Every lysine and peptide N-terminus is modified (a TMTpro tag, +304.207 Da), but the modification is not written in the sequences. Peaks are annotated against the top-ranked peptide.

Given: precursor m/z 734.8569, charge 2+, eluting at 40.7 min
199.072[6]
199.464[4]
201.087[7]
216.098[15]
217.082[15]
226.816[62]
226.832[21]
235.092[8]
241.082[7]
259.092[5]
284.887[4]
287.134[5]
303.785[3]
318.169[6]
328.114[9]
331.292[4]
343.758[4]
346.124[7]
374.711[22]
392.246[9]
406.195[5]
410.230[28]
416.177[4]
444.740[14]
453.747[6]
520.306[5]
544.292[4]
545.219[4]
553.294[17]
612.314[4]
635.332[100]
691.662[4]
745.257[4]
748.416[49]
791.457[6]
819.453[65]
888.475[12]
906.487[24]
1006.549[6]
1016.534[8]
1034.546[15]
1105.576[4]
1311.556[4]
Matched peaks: y2 = 235.092; b1 = 392.246; b2 = 520.306; b3 = 635.332; b4 = 748.416; b5 = 819.453; b6 = 906.487; b7 = 1034.546; b8 = 1105.576; y2-H2O = 217.082; y3-H2O = 346.124; y5-H2O = 545.219; b6-H2O = 888.475; b7-H2O = 1016.534; a5 = 791.457; a7 = 1006.549; internal AE = 201.087; internal SQ = 216.098; internal EE-H2O = 241.082; internal EE = 259.092; internal ASQ = 287.134; internal SQAE = 416.177
Peptide candidates:
1. SQDLASQAEES | near certain
Modified residues: only the fixed ones
Molecular formula: C53[13C]7H98N14[15N]2O26
Mass error: -1.4 ppm
Share of listed intensity explained: 62%
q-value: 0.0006
Termini: one end was not made by the enzyme
Stretches of unproven order: E10-S11

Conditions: Digested with trypsin. The mass spectrometer used for acquisition was Orbitrap Fusion Lumos.